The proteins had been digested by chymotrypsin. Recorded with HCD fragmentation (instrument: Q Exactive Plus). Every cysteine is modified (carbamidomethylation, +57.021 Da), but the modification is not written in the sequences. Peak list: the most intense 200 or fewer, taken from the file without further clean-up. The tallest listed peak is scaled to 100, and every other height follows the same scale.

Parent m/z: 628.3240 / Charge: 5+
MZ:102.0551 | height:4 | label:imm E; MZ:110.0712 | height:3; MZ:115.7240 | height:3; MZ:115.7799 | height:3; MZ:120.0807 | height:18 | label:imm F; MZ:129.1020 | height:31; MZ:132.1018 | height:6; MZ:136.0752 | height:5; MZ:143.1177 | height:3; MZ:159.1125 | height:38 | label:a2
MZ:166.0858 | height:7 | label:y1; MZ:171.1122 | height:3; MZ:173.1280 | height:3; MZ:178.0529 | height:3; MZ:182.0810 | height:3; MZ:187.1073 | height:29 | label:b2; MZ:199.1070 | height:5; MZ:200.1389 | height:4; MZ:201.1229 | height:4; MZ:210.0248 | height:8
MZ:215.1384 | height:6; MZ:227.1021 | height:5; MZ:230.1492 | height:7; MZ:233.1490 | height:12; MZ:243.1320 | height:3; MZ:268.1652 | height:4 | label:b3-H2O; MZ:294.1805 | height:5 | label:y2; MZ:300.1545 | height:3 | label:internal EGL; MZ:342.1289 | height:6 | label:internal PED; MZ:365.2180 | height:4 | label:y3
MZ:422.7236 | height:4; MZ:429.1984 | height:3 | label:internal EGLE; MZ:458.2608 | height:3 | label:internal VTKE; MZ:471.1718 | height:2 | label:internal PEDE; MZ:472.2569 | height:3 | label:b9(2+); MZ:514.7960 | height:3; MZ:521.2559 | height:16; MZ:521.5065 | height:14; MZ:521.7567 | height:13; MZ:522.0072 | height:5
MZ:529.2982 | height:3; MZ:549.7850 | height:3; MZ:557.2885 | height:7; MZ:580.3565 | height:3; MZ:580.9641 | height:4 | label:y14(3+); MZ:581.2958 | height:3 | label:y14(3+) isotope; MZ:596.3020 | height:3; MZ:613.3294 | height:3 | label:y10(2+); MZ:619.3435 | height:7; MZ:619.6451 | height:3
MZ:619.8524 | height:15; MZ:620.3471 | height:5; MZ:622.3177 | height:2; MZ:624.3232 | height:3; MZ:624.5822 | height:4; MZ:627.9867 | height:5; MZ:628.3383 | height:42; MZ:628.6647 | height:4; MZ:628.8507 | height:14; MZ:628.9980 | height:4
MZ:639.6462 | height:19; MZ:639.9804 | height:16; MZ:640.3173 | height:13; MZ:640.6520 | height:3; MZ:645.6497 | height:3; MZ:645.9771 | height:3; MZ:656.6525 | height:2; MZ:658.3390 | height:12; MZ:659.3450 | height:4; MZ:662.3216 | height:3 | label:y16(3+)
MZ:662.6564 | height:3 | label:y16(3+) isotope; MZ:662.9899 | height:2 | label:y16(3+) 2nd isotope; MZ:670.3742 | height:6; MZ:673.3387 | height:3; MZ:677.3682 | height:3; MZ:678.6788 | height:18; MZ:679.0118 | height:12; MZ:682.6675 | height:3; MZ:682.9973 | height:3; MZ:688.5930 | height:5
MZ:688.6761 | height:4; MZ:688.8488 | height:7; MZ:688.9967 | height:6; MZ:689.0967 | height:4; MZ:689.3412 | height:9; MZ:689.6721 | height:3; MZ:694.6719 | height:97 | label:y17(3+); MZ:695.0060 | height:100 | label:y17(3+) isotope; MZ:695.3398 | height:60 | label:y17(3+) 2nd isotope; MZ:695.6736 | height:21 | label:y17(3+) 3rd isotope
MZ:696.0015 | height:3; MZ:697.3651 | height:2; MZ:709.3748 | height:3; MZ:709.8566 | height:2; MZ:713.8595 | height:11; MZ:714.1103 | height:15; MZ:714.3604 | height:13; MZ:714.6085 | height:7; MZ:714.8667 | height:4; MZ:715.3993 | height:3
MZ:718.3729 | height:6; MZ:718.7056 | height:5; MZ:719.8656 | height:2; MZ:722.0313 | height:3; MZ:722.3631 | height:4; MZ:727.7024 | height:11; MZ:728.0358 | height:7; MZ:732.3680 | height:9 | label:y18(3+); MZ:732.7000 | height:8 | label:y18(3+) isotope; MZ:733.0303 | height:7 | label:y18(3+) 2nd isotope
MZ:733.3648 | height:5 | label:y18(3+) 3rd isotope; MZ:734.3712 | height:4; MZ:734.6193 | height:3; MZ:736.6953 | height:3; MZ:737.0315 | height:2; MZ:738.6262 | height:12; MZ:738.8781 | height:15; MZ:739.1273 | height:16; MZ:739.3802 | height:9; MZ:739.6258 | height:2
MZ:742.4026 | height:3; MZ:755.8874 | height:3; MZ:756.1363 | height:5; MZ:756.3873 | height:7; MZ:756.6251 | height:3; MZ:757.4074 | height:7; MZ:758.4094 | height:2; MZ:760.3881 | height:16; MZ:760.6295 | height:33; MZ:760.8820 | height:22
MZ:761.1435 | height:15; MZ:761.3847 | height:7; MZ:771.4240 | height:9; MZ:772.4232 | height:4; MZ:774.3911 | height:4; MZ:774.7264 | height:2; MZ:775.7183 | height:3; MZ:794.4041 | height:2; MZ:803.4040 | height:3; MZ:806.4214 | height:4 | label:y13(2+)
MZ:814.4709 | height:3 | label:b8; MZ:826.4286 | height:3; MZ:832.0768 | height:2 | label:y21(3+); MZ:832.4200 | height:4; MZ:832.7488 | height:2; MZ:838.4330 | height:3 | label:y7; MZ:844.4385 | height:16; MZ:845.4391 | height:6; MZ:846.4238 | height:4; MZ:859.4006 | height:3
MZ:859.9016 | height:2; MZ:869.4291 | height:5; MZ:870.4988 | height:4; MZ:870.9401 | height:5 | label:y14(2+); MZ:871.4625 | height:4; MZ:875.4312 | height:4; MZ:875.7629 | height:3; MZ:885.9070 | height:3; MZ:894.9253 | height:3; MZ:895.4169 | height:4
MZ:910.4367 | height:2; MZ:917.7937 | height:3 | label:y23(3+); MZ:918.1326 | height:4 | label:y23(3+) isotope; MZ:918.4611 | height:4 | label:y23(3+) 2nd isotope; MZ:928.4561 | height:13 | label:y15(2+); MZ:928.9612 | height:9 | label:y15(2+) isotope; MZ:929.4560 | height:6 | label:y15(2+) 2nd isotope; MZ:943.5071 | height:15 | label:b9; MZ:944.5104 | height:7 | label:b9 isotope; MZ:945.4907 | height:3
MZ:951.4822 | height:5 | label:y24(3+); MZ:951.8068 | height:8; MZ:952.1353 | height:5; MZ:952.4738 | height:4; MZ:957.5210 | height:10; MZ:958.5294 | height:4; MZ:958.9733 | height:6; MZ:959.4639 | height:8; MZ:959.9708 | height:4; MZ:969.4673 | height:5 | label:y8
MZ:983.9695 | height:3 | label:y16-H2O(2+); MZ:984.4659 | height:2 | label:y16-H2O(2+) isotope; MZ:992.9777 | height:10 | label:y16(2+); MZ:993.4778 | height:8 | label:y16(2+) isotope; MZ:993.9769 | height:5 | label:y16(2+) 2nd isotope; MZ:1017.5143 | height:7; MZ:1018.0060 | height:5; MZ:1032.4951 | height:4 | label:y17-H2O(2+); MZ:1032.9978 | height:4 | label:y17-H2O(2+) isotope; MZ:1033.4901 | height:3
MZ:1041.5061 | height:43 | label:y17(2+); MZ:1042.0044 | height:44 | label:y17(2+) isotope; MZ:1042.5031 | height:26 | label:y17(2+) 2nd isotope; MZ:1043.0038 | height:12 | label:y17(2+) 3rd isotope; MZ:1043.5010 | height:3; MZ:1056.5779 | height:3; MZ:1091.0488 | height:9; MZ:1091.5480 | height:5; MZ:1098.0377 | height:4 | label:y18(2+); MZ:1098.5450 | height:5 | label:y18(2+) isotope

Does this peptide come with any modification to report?
Modifications to report: none.

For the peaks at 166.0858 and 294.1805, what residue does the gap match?
For a gap of 128.0947, the match is lysine (K), with residue mass 128.0950.

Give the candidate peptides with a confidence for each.
VSVTKEGLELPEDEEEKKKMEESKAKF
Match probability: 99%

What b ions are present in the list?
b2, b8 and b9.

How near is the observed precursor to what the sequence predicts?
Theory gives m/z 628.3243; the error is then -0.4 ppm.

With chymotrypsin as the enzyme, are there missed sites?
Missed sites: 1, after L8.

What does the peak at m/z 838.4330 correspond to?
Ion: y7. m/z: 838.4330. Corresponds to the last 7 residues (EESKAKF), charge 1+.